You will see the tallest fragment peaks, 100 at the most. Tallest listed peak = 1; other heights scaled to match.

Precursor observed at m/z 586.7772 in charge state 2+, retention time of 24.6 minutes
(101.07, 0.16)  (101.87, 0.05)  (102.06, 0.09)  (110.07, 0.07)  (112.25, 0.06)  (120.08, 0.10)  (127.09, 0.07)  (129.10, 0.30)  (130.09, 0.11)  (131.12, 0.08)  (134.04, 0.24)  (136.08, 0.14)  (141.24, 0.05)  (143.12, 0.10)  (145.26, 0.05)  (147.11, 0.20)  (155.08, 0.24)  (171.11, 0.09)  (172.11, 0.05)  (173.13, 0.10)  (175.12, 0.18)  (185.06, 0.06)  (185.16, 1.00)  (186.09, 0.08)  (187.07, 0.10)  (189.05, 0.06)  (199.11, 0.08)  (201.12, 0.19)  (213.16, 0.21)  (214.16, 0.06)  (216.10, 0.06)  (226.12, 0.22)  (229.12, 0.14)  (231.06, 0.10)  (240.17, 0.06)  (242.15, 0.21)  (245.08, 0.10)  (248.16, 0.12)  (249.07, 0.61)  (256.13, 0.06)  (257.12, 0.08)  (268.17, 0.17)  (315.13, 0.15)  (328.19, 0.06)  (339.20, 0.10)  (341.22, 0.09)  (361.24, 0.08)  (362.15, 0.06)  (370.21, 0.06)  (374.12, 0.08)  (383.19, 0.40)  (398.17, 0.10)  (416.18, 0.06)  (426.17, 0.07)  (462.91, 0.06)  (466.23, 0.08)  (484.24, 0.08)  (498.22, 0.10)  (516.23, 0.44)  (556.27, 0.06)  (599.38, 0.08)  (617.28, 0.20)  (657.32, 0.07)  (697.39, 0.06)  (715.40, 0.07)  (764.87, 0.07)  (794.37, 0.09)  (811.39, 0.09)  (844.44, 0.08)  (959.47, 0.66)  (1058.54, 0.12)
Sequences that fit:
1. IQQGETPGLDD	very high
Formula: C48H77N13O21
Monoisotopic mass: 1171.5357 Da
Error: +3.5 ppm
Protein's organism: Homo sapiens
Peak annotations:
134.04,y1
249.07,y2
362.15,y3
516.23,y5
617.28,y6
242.15,b2
370.21,b3
556.27,b5
657.32,b6
811.39,b8
231.06,y2-H2O
498.22,y5-H2O
794.37,b8-NH3
214.16,a2
256.13,TPG internal
268.17,PGL internal
315.13,QGE internal
383.19,PGLD internal
416.18,QGET internal
101.07,immonium Q
102.06,immonium E
Likely co-fragmented peptide: LVDEEPQLTK/2 at m/z 586.31, with y1 147.11, b2 213.16, y2 248.16, b3 328.19, y3 361.24, y6 715.40, y7 844.44, y8 959.47

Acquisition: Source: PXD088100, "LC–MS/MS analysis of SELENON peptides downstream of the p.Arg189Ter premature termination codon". This sample is of Homo sapiens origin. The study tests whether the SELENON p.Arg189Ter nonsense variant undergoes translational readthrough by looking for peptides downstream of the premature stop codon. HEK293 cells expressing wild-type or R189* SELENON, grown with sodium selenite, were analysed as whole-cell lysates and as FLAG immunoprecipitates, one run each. The sample: strain: HEK293; material: cultured cells; genotype: expressing SELENON R189* nonsense variant (FLAG-tagged); treatment: sodium selenite; dose: 1 µM; extract: whole-cell lysate, gel-separated. For digestion, trypsin was used. For these measurements the instrument was Q Exactive and fragmentation was done by HCD.